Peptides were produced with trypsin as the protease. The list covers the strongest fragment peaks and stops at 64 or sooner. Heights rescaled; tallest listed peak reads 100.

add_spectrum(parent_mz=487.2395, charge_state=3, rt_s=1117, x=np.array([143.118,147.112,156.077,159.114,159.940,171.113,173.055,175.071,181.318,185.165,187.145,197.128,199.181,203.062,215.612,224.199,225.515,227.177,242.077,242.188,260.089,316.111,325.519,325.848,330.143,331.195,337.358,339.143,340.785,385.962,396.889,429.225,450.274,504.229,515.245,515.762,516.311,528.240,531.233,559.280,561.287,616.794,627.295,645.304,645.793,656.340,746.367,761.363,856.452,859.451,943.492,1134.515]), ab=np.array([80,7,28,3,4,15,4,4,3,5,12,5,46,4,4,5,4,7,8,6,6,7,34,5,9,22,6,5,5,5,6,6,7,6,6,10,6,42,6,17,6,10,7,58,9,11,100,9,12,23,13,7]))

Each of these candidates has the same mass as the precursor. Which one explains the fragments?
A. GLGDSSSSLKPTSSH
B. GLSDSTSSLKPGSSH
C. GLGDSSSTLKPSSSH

Best fit: A
Ion types: b and y; matched: 11 for A, 4 for B and 9 for C.

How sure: almost certain
Assignments: a_2 (143.12), y_13++ (645.30), y_5 (528.24), y_1 (156.08), y_11++ (559.28), b_2 (171.11), y_9 (943.49), y_8 (856.45), y_6 (656.34), y_12++ (616.79), y_10++ (515.76), y_3 (330.14), int GDS-H2O (242.08), int LK (242.19), int GDS (260.09), int GD (173.06), int SS (175.07)